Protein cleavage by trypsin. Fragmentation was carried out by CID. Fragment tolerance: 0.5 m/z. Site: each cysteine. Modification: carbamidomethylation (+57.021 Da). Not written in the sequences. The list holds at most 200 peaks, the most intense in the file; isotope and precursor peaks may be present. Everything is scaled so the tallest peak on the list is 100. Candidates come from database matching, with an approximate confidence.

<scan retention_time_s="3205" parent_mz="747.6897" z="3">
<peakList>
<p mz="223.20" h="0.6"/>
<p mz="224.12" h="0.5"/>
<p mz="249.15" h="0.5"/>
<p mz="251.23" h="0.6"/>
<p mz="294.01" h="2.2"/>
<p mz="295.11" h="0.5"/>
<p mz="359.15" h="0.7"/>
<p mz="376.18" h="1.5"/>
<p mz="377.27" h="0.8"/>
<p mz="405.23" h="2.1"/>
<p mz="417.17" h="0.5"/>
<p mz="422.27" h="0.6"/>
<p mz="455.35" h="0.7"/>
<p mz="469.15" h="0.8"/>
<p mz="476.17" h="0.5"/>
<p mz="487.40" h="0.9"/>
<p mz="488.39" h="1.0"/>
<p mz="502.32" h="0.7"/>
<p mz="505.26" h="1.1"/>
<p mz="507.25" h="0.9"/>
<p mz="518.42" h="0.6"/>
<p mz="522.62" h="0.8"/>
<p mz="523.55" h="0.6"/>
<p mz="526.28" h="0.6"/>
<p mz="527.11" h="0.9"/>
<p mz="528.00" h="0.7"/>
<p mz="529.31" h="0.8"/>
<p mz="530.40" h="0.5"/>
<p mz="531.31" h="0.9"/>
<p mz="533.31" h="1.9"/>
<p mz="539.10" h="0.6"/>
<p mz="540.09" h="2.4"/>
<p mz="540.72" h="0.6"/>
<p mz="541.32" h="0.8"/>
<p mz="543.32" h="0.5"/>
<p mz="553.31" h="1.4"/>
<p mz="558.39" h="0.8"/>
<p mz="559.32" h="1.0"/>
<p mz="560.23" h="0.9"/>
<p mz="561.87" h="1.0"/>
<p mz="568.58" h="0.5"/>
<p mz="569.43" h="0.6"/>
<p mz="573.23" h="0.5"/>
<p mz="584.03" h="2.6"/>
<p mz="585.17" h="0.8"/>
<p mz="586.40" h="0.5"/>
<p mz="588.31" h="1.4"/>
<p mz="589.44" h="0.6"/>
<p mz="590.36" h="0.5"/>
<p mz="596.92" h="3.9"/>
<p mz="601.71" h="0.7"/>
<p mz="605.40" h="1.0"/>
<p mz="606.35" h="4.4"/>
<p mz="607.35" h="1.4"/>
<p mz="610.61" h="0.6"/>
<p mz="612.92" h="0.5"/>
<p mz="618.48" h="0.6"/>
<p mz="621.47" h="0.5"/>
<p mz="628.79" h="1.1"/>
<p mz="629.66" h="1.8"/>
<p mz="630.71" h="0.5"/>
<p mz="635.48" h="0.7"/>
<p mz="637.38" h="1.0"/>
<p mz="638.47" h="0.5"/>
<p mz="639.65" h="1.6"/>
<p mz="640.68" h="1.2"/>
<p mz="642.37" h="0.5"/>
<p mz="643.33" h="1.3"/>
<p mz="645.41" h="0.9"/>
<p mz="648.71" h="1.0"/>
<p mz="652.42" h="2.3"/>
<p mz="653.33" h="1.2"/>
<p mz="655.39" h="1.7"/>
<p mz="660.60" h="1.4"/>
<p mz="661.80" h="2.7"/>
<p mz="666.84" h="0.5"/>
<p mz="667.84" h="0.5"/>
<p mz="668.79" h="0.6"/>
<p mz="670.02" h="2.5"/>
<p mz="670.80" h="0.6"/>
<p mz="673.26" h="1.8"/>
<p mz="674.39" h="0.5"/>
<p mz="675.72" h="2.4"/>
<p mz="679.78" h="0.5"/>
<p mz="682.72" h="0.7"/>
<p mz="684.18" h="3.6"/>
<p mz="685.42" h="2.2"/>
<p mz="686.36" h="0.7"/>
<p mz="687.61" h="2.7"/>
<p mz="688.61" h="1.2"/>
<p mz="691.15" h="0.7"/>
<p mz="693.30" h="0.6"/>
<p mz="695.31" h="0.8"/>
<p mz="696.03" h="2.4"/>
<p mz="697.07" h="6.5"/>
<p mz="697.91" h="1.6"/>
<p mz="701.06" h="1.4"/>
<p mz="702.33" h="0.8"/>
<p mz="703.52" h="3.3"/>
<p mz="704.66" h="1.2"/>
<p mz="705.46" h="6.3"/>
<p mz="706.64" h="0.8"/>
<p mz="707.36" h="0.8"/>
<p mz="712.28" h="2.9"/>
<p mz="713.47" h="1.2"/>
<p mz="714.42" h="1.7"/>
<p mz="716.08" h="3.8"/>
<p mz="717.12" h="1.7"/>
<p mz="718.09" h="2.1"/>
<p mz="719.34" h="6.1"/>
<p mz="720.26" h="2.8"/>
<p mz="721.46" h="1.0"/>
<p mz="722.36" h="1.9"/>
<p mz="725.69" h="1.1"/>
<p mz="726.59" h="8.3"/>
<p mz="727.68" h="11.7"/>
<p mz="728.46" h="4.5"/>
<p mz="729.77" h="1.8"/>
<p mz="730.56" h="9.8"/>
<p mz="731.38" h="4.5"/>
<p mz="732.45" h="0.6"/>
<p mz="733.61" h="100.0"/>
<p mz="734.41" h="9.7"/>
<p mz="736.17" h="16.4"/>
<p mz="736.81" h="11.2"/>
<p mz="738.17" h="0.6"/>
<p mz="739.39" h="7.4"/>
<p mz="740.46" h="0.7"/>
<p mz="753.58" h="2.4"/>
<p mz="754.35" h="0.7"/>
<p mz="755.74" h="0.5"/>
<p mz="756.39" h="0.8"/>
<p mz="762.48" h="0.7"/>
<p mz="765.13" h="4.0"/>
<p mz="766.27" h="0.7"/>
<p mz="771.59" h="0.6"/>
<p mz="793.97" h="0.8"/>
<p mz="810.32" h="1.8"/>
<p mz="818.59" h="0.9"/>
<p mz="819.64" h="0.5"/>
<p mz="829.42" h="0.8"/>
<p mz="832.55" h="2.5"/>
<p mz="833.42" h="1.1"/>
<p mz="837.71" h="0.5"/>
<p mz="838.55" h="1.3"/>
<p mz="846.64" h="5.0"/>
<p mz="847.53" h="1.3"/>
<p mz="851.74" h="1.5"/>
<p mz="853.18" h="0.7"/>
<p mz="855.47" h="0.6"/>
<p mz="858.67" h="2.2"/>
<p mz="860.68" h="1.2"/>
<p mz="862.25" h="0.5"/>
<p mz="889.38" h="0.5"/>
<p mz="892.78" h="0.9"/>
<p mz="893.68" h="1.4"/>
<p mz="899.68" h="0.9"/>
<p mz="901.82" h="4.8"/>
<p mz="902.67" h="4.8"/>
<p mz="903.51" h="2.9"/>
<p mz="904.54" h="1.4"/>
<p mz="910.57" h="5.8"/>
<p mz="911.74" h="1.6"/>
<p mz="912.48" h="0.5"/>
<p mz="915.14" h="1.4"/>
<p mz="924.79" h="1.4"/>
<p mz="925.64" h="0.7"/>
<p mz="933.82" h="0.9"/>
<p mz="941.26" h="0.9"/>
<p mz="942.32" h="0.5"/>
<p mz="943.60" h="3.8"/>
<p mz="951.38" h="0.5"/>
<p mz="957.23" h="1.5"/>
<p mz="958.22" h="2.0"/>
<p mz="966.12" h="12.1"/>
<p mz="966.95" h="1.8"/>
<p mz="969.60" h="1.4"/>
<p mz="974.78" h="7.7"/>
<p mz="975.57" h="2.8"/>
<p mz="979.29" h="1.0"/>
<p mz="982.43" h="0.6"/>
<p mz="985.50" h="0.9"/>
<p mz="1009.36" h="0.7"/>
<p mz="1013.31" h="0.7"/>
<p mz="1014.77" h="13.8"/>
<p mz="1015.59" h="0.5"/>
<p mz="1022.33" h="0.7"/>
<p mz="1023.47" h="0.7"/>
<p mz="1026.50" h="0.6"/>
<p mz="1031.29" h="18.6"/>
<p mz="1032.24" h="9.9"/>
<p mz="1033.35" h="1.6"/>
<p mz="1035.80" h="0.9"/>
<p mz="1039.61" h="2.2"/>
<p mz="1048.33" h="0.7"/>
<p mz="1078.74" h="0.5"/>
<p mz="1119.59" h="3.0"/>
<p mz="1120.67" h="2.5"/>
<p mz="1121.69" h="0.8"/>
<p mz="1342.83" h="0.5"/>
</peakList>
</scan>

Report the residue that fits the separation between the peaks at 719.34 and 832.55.
The separation is 113.21, consistent with leucine or isoleucine (L/I) at residue mass 113.08.

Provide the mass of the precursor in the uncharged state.
Result 2240.047 Da; calc: (m/z − 1.00728) × 3.

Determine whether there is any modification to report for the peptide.
Yes, the peptide bears carbamylation on the N-terminus.

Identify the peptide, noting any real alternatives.
[+43.0058]-HIQQYGTNHSEAILTENDK
Conf.: 0.85
Competing matches: none of these, probability 0.15

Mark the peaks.
1031.29	y18++
736.17	y13++
727.68	y13-H2O++ or y13-NH3++
974.78	y17++
705.46	b12++
719.34	y6
910.57	y16++
846.64	y15++
606.35	y5
765.13	y14++
1119.59	y10
720.26	y6 13C
1120.67	y10 13C
832.55	y7
670.02	b11++
294.01	b2
405.23	b3-NH3
607.35	y5 13C
833.42	y7 13C

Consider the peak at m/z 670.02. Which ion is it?
The ion b11++ accounts for m/z 670.02: the first 11 residues (HIQQYGTNHSE), charge 2+.

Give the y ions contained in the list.
y5, y6, y7, y10, y13, y14, y15, y16, y17 and y18.